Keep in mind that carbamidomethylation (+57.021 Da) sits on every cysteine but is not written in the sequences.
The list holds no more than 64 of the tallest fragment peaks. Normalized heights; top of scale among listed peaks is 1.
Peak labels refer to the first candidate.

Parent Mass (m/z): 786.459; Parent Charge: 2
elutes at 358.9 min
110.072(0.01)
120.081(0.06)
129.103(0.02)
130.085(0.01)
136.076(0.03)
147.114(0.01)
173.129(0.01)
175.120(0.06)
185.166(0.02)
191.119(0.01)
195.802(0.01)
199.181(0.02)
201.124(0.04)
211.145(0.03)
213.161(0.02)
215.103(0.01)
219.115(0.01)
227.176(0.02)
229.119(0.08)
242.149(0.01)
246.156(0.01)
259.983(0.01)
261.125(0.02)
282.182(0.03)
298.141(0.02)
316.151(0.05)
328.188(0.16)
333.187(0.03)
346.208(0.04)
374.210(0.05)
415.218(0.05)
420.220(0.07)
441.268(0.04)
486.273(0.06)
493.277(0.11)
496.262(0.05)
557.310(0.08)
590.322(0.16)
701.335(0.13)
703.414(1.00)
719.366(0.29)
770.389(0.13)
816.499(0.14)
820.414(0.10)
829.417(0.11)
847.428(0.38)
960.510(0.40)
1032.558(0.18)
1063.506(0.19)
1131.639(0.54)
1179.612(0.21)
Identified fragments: 147.114 [y1 +K]; 346.208 [y3 +QA]; 493.277 [y4 +F]; 703.414 [y6 +PL]; 816.499 [y7 +L]; 1131.639 [y10 +SDL]; 229.119 [b2 +LD]; 328.188 [b3 +V]; 441.268 [b4 +L]; 129.103 [y1-H2O]; 130.085 [y1-NH3]; 201.124 [a2]; 185.166 [internal VL-CO]; 199.181 [internal LL-CO]; 211.145 [internal LP]; 213.161 [internal VL]; 215.103 [internal DV]; 227.176 [internal LL]; 298.141 [internal LSD-H2O]; 316.151 [internal LSD]; 415.218 [internal DVLS]; 486.273 [internal PLFQ]; 557.310 [internal PLFQA]; 120.081 [immonium F]
Best candidate: LDVLSDLLPLFQAK (99%)
Monoisotopic mass: 1570.8970 Da | Matched intensity: 49% | Cleavages seen: 8 of 13 | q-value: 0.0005 | Neutral mass: 1570.903 Da | Order taken from the database: L1-D2, S5-L7, P9-L10, Q12-A13

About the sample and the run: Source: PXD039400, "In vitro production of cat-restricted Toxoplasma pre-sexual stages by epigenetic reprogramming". Species listed for the study: Homo sapiens and Toxoplasma gondii RH. The sample: strain: RH AP2XII-1 mAID / AP2XI-2 mAID; material: infected human foreskin fibroblast cells; genotype: AP2XII-1 and AP2XI-2 conditional double knockdown (auxin-inducible degron); treatment: indole-3-acetic acid (AP2 depletion); time: 48 h; medium: DMEM with 10% fetal bovine serum. The enzyme used for digestion was trypsin. Mass spectrometer used: Q Exactive HF.